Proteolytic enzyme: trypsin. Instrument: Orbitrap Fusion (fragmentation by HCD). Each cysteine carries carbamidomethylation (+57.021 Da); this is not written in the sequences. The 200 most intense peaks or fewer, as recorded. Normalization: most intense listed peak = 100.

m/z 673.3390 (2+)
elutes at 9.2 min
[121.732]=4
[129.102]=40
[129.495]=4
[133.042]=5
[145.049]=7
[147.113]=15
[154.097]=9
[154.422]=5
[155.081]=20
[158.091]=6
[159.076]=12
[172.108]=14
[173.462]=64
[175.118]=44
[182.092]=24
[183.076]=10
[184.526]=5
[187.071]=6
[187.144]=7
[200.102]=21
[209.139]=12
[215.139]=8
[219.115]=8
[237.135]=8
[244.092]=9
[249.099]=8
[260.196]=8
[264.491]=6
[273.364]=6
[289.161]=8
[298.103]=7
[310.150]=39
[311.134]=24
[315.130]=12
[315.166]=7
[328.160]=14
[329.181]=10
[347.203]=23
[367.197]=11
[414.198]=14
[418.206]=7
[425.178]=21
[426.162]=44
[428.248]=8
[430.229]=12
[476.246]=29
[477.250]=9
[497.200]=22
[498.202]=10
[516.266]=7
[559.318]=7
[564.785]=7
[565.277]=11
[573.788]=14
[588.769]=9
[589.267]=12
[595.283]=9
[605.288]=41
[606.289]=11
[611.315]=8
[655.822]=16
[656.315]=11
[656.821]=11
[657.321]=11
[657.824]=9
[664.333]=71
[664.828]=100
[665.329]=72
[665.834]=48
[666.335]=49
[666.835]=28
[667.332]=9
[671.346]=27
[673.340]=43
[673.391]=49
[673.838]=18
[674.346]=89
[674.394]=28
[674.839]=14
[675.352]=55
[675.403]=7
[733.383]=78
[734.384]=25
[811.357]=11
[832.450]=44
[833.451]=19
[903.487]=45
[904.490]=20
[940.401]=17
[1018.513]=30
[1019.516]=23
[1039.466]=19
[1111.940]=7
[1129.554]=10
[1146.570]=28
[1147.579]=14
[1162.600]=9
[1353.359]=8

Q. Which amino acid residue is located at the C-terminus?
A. It is arginine (R).

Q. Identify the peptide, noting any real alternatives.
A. QAQDAVKEEATR
Conf.: 0.99

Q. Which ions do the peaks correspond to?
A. 175.118 y1, 347.203 y3, 476.246 y4, 605.288 y5, 733.383 y6, 367.197 y6^2, 832.450 y7, 903.487 y8, 1018.513 y9, 1146.570 y10, 573.788 y10^2, 200.102 b2, 328.160 b3, 158.091 y1-NH3, 1129.554 y10-NH3, 564.785 y10-H2O^2, 565.277 y10-NH3^2, 182.092 b2-H2O, 183.076 b2-NH3, 310.150 b3-H2O, 311.134 b3-NH3, 425.178 b4-H2O, 426.162 b4-NH3, 497.200 b5-NH3, 595.283 b6-H2O, 172.108 a2, 664.333 p-H2O^2, 664.828 p-NH3^2, 673.340 p^2, 159.076 internal DA-CO, 187.071 internal DA, 244.092 internal QD, 315.130 internal AQD, 414.198 internal QDAV, 428.248 internal AVKE, 477.250 y4 13C, 498.202 b5-NH3 13C, 606.289 y5 13C, 665.329 p-NH3^2 13C, 665.834 p-NH3^2 13C2, 666.335 p-NH3^2 13C3, 673.838 p^2 13C, 734.384 y6 13C, 833.451 y7 13C, 904.490 y8 13C, 1019.516 y9 13C, 1147.579 y10 13C

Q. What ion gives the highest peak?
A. m/z: 664.828 | Ion: p-NH3^2 | Description: the whole peptide after loss of ammonia

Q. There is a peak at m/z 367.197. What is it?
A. The signal at m/z 367.197 corresponds to y6^2, namely the last 6 residues (KEEATR), charge 2+.

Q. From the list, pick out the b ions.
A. b2 and b3.